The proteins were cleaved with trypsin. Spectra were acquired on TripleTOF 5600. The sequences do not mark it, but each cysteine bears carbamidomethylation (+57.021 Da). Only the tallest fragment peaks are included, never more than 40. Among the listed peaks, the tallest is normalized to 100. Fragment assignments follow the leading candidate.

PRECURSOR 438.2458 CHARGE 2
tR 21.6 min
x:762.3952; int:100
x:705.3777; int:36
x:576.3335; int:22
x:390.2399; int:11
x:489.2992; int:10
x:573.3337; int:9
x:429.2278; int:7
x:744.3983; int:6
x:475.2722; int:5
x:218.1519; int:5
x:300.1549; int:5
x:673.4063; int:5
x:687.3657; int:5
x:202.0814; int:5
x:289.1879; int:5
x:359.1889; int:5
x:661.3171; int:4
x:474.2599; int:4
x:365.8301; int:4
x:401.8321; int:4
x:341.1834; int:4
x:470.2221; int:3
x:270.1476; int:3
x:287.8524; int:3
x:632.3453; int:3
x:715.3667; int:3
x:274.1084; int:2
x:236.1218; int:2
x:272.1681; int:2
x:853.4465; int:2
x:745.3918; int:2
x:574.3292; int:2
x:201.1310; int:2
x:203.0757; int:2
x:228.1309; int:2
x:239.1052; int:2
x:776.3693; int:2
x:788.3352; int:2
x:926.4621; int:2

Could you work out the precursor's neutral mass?
Taking the proton mass 1.00728 off the m/z and then multiplying by 2 gives 874.477 Da.

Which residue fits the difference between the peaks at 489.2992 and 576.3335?
It works out to 87.0343, which fits serine (S) (residue mass 87.0320).

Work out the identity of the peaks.
218.1519 is y2, 289.1879 is y3, 390.2399 is y4, 489.2992 is y5, 576.3335 is y6, 705.3777 is y7, 762.3952 is y8, 300.1549 is b3, 687.3657 is y7-H2O, 744.3983 is y8-H2O

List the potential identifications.
LGESVTAAK
Match confidence: 99%
Next best: none in contention